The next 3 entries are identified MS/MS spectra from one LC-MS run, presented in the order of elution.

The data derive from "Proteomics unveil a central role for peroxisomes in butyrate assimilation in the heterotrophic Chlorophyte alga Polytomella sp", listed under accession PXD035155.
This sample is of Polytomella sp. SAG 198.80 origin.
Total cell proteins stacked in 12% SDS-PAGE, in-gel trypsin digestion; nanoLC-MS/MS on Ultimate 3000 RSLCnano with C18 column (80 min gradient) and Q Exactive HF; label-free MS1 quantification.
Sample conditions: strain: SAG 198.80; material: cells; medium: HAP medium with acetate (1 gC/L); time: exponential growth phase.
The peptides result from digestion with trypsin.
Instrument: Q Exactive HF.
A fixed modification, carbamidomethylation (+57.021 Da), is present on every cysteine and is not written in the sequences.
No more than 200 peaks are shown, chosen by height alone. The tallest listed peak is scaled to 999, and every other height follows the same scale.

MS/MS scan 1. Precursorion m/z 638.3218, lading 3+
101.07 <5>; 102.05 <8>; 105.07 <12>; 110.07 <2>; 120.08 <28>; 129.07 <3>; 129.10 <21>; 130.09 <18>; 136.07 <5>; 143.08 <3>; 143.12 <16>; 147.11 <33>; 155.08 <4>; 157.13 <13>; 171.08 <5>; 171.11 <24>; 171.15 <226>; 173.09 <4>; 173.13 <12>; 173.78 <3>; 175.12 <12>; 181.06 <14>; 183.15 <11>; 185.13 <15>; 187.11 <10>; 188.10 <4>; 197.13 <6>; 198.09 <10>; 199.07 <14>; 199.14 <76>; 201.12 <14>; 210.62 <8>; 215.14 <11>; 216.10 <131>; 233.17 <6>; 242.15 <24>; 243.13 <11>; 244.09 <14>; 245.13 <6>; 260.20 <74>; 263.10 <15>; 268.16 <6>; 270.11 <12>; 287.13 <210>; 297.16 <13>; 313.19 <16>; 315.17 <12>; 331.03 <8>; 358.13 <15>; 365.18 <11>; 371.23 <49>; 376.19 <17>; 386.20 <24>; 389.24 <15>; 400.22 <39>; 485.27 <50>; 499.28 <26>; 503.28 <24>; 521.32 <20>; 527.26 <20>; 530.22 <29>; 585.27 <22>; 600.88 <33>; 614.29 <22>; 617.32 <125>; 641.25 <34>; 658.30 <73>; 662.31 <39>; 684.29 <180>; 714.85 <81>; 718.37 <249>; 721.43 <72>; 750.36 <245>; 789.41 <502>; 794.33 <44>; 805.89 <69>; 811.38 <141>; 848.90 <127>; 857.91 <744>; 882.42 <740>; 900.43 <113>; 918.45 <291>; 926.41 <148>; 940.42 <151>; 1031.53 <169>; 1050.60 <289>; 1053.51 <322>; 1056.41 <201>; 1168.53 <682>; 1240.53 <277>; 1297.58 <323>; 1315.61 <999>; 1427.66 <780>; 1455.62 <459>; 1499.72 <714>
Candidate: VVSQALFDLEATNNELK and a sodium ion in place of a proton (+21.982 Da), position not fixed by the fragments
Match confidence: 0.90
Measured neutral mass: 1911.944 Da
Peak assignments:
- 1315.61: y11
- 857.91: y15++
- 882.42: b8
- 1499.72: y13
- 1168.53: y10
- 789.41: y7
- 1297.58: y11-H2O
- 918.45: y8
- 718.37: y6
- 750.36: y13++
- 171.15: a2
- 287.13: int SQA
- 1031.53: y9
- 216.10: int SQ
- 848.90: y15-H2O++
- 617.32: y5
- 900.43: y8-H2O
- 714.85: y12++
- 199.14: b2
- 260.20: y2
- 658.30: y11++
- 805.89: y14-NH3++
- 485.27: b5
- 371.23: y3-H2O
- 400.22: int SQAL
- 147.11: y1
- 120.08: imm. F
- 386.20: y7-H2O++
- 503.28: y4
- 129.10: y1-H2O
- 130.09: y1-NH3
- 313.19: int QAL
- 185.13: int AL
- 389.24: y3
- 358.13: int NNE
- 244.09: int NE
- 157.13: int AL-CO
- 243.13: int LE
- 215.14: int LE-CO
- 187.11: int VS
- 198.09: int SQ-H2O
- 102.05: imm. E
- 268.16: b3-H2O
- 101.07: imm. Q
- 173.09: int AT
- 188.10: int SQ-CO
- 155.08: int AT-H2O

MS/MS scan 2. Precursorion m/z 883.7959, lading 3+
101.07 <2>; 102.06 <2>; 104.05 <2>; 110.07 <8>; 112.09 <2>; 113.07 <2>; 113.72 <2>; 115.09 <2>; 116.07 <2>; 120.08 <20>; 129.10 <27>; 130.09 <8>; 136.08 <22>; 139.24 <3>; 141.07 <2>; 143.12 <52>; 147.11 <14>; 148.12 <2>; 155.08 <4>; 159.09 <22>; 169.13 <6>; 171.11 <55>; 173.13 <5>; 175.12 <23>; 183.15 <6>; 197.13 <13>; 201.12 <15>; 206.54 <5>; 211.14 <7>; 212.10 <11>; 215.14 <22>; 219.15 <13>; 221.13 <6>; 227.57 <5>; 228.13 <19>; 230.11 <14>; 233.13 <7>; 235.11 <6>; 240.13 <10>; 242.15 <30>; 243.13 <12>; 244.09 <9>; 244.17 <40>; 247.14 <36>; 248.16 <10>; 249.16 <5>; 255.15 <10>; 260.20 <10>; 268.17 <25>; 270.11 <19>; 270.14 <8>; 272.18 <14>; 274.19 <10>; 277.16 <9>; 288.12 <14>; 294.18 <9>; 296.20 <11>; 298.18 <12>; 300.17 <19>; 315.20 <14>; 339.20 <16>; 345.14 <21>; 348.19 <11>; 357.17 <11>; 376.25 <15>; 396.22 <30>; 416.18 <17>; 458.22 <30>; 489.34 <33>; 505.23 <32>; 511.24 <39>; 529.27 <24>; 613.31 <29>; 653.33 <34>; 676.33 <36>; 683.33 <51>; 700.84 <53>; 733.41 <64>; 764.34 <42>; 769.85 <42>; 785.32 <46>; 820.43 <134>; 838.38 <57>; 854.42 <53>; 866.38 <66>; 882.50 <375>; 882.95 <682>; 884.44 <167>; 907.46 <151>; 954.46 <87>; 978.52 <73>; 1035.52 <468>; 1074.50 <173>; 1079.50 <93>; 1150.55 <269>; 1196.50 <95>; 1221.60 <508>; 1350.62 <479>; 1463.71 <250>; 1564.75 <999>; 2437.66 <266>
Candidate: AVADTGALATLVTLEADGASSEDLKTK via the M+2 peak
Match confidence: 0.98
PTMs: none; Theoretical neutral mass: 2646.3600 Da; Measured neutral mass: 2648.366 Da (M+2 peak); Residues whose order the peaks leave open: A1-V2, G6-V12, E22-D23
Peak assignments:
- 1564.75: y15
- 1221.60: y12
- 1350.62: y13
- 1035.52: y10
- 1150.55: y11
- 1463.71: y14
- 907.46: y8
- 820.43: y7
- 978.52: y9
- 733.41: y6
- 171.11: b2
- 143.12: a2
- 489.34: y4
- 458.22: b5
- 242.15: b3
- 129.10: y1-H2O
- 215.14: int TL
- 345.14: int ADTG
- 270.11: int ADT-H2O
- 376.25: y3
- 201.12: int VT
- 147.11: y1
- 288.12: int ADT
- 230.11: int TGA
- 197.13: int TL-H2O
- 243.13: int LE
- 212.10: int TGA-H2O
- 357.17: b4
- 248.16: y2
- 244.09: int ADG
- 130.09: y1-NH3
- 173.13: int VT-CO
- 102.06: imm. E
- 148.12: y1 M+1
- 116.07: y2-NH3++

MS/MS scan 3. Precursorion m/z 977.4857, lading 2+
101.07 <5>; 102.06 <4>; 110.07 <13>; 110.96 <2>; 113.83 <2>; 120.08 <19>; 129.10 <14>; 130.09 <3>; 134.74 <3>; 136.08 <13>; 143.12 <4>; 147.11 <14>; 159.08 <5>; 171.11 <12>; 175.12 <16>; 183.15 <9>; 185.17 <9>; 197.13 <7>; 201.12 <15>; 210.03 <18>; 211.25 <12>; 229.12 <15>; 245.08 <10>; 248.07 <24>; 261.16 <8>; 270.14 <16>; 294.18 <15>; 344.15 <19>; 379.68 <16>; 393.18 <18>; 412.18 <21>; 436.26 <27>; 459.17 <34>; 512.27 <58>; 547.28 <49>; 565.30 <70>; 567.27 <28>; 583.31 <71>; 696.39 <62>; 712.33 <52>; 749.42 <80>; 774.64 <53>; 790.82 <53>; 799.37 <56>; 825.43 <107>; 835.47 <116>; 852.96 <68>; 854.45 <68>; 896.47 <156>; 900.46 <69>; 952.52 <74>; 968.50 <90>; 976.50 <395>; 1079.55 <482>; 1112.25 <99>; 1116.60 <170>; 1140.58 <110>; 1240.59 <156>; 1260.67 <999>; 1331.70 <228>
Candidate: SCSSSLAPATLEALEAAFK via the M+1 peak
Match confidence: 0.90
PTMs: only the fixed ones; Theoretical neutral mass: 1951.9561 Da; Measured neutral mass: 1952.957 Da (M+1 peak); Residues whose order the peaks leave open: S1-C2, S3-L6, P8-E12, A13-L14
Peak assignments:
- 1260.67: y12
- 1331.70: y13
- 749.42: y7
- 583.31: int PATLEA
- 565.30: y5
- 512.27: int PATLE
- 547.28: y5-H2O
- 436.26: y4
- 248.07: b2
- 120.08: imm. F
- 270.14: int PAT
- 294.18: y2
- 147.11: y1
- 129.10: y1-H2O
- 102.06: imm. E
- 130.09: y1-NH3